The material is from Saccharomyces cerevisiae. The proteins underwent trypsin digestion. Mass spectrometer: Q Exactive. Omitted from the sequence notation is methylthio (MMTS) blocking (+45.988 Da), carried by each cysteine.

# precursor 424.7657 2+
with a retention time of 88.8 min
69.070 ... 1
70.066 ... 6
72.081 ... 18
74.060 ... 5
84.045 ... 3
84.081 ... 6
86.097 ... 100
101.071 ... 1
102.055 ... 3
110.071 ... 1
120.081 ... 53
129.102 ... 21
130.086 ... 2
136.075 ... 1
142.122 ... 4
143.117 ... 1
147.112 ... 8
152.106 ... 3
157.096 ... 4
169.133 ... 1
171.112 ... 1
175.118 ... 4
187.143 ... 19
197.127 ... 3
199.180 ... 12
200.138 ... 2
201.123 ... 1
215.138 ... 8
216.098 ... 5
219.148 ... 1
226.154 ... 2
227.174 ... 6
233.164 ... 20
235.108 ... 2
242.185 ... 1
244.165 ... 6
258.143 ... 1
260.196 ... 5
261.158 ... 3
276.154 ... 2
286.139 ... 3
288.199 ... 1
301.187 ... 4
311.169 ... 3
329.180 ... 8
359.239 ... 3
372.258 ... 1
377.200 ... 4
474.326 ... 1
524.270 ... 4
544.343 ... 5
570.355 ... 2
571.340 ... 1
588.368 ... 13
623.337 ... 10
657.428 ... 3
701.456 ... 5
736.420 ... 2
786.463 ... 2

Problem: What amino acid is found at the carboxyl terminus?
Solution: Lysine (K).

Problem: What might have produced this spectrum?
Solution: FINTLIK (0.90); else FLNTIIK (0.05)
These differ only by I and L, which have the same mass.

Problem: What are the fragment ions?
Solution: 74.06 is imm(T), 84.08 is imm(K-NH3), 86.10 is imm(L/I), 120.08 is imm(F), 129.10 is y1-H2O, 130.09 is y1-NH3, 147.11 is y1, 199.18 is internal LI-CO, 216.10 is internal NT, 227.17 is internal LI, 233.16 is a2, 242.19 is y2-H2O, 260.20 is y2, 261.16 is b2, 311.17 is internal INT-H2O, 329.18 is internal INT, 474.33 is y4, 570.36 is y5-H2O, 571.34 is y5-NH3, 588.37 is y5, 701.46 is y6
Another precursor seems to contribute: LTIGVELTAKPK (3+, m/z 423.93): 215.14 is b2, 244.17 is y2, 372.26 is y3, 544.34 is y5, 657.43 is y6, 786.46 is y7